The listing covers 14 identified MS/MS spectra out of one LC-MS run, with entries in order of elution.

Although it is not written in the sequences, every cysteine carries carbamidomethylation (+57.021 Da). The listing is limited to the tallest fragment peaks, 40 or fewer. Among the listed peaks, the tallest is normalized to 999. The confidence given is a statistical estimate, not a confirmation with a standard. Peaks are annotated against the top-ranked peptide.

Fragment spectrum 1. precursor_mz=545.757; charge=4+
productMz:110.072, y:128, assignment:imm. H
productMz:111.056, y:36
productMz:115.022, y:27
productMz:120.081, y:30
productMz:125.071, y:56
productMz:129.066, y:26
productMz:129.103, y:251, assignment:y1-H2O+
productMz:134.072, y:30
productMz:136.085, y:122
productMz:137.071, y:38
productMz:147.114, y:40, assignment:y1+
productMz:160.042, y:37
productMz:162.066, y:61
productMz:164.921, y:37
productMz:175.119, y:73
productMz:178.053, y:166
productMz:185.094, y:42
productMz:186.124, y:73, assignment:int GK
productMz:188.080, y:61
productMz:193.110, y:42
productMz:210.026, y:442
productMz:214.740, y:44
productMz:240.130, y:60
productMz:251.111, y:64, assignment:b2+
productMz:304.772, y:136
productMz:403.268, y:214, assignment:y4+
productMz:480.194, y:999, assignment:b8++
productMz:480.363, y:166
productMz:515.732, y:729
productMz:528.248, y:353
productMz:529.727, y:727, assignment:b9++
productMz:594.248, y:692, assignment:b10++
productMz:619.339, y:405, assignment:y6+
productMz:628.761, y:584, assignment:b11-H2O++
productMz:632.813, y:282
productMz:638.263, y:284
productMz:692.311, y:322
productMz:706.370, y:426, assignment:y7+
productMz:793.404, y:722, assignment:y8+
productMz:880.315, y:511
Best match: [Acetyl]-AHAHHTM[Oxidation]DVESLSSSEGKAK
Confidence: 0.90
Calculated mass: 2178.9964 Da
Share of listed intensity explained: 56%

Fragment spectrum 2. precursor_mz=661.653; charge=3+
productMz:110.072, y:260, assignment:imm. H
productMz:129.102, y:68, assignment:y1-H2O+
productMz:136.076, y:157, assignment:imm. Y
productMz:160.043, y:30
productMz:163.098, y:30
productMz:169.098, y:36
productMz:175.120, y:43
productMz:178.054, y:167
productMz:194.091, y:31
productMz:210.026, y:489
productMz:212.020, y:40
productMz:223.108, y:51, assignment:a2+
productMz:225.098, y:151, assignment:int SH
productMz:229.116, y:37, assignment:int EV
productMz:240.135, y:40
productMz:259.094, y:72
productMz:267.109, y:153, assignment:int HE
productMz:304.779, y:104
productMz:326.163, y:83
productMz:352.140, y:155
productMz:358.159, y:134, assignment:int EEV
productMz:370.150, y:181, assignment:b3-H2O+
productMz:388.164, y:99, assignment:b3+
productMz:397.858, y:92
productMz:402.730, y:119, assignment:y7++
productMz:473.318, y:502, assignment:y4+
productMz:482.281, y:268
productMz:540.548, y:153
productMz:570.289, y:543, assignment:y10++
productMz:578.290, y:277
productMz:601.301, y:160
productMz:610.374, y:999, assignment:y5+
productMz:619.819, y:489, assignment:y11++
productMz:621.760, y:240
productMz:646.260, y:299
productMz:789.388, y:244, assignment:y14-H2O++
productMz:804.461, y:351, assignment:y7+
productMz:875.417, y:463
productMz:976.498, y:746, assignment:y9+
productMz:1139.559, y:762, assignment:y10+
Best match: YSHEEVVYGDGHHGLRK
Confidence: 0.90
Calculated mass: 1981.9395 Da
Share of listed intensity explained: 65%

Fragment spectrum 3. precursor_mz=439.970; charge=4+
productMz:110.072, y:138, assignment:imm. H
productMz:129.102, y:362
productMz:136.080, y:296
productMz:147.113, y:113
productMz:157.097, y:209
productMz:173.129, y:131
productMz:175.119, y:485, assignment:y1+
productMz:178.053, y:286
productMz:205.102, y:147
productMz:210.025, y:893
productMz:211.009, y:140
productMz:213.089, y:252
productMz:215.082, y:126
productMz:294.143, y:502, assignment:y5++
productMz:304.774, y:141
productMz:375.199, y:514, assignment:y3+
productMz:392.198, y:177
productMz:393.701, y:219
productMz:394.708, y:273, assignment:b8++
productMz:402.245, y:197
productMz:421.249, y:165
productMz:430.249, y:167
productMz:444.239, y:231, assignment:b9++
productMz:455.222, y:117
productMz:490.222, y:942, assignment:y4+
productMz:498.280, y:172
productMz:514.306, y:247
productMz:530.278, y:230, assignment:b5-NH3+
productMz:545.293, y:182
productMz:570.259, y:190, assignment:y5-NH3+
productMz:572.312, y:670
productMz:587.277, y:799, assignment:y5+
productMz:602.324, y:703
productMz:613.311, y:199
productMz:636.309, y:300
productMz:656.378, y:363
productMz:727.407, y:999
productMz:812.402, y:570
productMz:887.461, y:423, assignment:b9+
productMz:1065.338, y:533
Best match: KHSPPSGPVPDAPDAER
Confidence: 0.90
Calculated mass: 1755.8540 Da
Share of listed intensity explained: 34%

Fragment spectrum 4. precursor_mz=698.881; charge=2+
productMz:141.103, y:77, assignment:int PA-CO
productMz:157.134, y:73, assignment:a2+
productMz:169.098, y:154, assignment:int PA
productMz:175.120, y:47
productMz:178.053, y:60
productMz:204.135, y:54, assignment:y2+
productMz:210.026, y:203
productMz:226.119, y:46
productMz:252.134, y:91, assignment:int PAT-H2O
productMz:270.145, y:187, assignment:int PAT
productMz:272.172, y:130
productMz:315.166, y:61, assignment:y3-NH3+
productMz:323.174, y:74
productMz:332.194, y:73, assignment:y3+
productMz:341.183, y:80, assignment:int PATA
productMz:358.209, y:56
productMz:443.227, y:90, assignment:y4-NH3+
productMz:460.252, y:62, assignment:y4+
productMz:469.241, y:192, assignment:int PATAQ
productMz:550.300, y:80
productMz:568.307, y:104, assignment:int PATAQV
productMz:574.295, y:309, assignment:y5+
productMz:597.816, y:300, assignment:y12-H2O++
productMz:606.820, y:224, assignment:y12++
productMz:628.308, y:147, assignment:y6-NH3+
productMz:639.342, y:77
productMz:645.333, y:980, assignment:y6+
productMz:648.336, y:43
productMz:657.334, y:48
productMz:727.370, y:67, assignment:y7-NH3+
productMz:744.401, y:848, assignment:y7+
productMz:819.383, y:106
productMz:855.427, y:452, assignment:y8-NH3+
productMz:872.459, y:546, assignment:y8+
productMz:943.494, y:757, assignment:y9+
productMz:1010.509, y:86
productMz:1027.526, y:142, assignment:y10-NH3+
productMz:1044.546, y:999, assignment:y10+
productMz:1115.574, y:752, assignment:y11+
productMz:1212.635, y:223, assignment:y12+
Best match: ALPATAQVANQQGK
Confidence: 0.99
Calculated mass: 1395.7470 Da
Share of listed intensity explained: 88%

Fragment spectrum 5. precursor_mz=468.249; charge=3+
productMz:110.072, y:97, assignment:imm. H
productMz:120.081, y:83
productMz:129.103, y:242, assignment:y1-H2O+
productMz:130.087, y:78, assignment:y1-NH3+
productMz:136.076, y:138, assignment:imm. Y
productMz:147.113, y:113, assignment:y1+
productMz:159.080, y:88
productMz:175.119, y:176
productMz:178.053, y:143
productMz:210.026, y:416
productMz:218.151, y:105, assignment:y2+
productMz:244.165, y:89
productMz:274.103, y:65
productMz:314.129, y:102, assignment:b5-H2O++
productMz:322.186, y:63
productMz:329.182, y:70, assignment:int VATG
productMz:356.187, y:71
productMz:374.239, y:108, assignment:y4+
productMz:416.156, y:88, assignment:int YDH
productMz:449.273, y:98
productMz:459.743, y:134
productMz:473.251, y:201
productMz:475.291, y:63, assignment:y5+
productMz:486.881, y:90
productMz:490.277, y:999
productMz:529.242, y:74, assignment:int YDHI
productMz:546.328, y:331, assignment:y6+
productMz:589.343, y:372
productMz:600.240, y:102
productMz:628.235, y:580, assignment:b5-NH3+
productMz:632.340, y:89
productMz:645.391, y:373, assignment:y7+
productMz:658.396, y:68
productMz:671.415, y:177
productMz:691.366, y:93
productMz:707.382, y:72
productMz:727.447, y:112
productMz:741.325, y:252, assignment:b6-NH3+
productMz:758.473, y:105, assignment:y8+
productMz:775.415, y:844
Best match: QTYDHIVATGVAK
Confidence: 0.99
Calculated mass: 1401.7252 Da
Share of listed intensity explained: 39%

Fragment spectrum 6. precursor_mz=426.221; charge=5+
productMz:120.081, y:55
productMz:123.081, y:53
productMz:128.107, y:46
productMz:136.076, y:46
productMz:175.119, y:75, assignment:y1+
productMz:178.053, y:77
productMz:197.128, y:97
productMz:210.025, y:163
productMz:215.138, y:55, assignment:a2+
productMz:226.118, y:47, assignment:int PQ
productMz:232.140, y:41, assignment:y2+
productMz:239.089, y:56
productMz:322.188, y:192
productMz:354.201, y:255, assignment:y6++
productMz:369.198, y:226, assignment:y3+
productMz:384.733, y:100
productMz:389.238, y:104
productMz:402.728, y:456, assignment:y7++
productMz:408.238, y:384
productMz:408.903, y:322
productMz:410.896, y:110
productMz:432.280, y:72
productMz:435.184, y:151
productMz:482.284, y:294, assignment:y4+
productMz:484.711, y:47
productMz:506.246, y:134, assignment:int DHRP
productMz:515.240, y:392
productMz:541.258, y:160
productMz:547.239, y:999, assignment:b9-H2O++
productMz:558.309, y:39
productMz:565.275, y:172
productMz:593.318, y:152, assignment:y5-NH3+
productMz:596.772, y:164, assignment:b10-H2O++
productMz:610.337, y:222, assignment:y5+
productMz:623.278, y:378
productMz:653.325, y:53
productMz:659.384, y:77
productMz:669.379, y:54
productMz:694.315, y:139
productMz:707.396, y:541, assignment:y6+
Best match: EITM[Oxidation]DHRPDVLPPQLHGR
Confidence: 0.90
Calculated mass: 2126.0691 Da
Share of listed intensity explained: 51%

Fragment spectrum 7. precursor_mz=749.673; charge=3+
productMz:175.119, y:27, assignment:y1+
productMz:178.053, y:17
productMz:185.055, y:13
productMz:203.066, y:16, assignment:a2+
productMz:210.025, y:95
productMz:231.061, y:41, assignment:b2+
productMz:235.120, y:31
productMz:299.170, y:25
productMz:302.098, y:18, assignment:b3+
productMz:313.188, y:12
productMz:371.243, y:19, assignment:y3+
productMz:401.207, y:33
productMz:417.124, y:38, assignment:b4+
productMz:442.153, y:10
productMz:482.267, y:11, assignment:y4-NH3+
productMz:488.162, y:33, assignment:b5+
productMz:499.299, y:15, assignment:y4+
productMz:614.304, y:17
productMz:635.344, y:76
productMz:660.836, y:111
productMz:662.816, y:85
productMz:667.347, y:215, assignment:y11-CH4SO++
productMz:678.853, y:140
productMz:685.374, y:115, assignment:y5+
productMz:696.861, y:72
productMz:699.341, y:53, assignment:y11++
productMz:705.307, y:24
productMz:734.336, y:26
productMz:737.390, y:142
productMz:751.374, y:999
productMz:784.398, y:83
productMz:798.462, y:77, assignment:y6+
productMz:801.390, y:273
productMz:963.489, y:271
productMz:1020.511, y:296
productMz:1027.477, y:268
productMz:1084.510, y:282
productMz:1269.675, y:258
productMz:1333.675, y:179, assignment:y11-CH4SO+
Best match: DDADAQPHPM[Oxidation]M[Oxidation]AHLWQPVR
Confidence: 0.90
Calculated mass: 2245.9997 Da
Share of listed intensity explained: 19%

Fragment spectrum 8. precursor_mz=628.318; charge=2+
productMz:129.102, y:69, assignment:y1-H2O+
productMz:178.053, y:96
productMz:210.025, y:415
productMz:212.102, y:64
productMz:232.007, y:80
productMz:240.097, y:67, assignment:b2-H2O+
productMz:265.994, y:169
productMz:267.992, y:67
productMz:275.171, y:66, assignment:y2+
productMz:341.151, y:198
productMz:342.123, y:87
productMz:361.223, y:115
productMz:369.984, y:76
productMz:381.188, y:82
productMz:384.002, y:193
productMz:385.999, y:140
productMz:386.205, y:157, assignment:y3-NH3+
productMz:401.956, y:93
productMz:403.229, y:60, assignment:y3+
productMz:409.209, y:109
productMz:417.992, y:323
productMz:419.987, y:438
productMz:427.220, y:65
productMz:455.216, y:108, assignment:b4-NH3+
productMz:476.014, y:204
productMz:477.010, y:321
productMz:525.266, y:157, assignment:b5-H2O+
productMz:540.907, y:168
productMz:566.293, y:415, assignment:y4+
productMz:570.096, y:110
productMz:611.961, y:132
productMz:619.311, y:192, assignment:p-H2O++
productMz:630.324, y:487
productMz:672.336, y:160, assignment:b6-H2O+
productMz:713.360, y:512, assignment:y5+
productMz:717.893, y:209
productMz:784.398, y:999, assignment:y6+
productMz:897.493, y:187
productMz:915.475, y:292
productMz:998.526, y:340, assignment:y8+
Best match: QETLAFYQQK
Confidence: 0.99
Calculated mass: 1254.6245 Da
Share of listed intensity explained: 40%

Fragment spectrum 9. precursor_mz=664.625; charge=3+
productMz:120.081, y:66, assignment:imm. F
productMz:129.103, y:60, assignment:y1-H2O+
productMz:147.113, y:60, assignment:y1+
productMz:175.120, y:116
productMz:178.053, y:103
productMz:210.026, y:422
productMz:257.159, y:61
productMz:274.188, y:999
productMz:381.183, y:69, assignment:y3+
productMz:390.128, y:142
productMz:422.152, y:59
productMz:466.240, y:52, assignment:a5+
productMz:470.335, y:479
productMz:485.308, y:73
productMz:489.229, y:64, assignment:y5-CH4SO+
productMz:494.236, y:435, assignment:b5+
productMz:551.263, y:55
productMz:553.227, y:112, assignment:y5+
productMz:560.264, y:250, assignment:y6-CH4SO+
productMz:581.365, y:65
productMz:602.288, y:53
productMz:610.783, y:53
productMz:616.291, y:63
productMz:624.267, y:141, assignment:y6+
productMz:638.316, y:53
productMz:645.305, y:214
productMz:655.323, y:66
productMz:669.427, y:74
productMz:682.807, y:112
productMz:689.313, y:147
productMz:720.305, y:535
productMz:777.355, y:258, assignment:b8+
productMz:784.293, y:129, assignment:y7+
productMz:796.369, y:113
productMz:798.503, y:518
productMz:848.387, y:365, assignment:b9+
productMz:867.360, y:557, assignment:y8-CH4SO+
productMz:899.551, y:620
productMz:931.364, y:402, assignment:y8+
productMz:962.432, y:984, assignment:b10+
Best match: HLGDAPEGANVFCAGDM[Oxidation]SK
Confidence: 0.99
Calculated mass: 1990.8513 Da
Share of listed intensity explained: 44%

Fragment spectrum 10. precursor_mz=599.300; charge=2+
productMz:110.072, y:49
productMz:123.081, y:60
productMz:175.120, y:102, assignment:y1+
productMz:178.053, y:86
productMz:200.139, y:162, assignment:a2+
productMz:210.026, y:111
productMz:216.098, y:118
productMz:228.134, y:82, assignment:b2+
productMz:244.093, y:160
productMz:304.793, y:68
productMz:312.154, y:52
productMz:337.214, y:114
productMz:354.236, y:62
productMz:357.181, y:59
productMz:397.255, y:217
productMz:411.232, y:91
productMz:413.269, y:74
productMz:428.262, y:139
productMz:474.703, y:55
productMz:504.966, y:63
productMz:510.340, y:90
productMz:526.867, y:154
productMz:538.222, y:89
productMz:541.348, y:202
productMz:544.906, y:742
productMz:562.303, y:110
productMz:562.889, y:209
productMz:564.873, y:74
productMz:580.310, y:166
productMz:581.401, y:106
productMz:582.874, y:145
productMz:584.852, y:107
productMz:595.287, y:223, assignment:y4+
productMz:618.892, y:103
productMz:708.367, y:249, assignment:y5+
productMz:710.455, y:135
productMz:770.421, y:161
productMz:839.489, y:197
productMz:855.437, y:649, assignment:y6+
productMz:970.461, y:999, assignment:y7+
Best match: NLDFLEQYR
Confidence: 0.99
Calculated mass: 1196.5826 Da
Share of listed intensity explained: 36%

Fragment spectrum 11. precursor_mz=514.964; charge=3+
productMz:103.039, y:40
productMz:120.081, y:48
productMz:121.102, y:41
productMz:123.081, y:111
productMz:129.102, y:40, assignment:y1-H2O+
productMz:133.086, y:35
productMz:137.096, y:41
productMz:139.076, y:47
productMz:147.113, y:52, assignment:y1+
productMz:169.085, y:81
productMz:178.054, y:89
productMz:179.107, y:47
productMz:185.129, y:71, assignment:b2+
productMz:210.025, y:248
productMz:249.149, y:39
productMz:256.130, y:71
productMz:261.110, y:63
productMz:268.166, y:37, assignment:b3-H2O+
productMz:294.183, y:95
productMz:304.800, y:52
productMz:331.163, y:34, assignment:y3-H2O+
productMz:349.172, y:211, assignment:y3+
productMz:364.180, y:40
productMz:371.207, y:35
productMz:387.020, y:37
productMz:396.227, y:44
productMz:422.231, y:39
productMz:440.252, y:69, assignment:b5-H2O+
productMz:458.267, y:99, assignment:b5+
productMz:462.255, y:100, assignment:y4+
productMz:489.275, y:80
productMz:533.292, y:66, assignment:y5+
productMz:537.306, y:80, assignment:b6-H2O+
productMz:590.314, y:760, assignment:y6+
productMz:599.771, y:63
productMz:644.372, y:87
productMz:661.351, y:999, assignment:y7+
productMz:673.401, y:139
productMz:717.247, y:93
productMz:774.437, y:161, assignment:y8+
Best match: LATTAPLTIAGAISDK
Confidence: 0.99
Calculated mass: 1541.8665 Da
Share of listed intensity explained: 61%

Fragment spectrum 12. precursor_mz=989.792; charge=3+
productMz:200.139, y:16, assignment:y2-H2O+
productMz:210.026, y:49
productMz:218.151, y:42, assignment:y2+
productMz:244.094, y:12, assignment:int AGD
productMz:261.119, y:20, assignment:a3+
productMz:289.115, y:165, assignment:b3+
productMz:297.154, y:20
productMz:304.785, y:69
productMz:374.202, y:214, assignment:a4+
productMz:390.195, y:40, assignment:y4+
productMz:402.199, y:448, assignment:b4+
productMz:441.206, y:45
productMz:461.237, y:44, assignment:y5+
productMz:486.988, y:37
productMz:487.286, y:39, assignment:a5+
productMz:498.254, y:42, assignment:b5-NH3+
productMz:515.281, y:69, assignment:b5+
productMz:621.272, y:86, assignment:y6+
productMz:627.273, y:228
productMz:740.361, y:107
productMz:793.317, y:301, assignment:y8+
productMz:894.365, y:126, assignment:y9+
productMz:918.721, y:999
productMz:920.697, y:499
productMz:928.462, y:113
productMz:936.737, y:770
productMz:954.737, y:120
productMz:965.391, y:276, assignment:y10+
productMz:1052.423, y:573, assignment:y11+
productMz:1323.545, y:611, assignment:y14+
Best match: SSNIIPSAGQADLYGGIGDVSATGDCAGDAK
Confidence: 0.90
Calculated mass: 2966.3564 Da
Share of listed intensity explained: 51%

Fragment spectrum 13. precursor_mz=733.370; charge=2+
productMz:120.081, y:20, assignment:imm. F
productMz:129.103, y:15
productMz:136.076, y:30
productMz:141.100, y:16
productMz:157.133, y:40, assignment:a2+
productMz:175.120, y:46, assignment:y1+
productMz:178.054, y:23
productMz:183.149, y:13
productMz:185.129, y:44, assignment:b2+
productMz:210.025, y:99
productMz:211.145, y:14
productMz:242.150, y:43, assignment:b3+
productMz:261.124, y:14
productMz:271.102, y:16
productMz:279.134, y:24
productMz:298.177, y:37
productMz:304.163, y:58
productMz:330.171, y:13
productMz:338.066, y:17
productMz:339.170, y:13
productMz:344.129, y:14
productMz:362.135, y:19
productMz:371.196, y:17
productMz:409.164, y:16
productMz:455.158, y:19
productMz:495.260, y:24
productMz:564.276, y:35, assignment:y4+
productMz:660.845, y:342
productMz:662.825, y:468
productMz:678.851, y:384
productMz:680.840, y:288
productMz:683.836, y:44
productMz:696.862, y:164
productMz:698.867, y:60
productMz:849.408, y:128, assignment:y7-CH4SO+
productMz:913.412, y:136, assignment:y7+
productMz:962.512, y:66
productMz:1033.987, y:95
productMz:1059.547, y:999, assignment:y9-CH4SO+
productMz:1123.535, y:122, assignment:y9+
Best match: ALGTPLSFDELM[Oxidation]R
Confidence: 0.90
Calculated mass: 1464.7283 Da
Share of listed intensity explained: 40%

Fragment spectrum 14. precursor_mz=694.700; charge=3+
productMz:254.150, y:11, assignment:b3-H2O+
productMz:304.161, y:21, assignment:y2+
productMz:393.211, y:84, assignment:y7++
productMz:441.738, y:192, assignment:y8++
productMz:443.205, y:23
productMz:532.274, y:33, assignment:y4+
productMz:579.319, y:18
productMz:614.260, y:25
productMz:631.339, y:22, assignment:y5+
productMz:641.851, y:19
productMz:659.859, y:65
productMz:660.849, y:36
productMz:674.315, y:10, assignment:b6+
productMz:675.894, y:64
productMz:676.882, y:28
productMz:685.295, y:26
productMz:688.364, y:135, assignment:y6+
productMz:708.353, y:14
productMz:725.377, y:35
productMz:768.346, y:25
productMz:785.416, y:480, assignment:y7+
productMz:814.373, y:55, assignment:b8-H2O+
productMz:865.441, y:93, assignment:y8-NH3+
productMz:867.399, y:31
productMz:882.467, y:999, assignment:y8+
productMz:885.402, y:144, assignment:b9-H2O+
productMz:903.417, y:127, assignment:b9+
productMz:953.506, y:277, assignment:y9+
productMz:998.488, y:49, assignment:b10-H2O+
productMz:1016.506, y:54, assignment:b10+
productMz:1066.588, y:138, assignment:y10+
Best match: VTADWTGTAILAPPGVVEER
Confidence: 0.99
Calculated mass: 2081.0793 Da
Share of listed intensity explained: 88%

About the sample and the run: Species sampled: Chlamydomonas reinhardtii. Sample details: material: isolated lipid droplets; treatment: nitrogen starvation; genotype: abhd1-2 knockout. Proteins were cut into peptides with trypsin. Instrument = Q Exactive HF.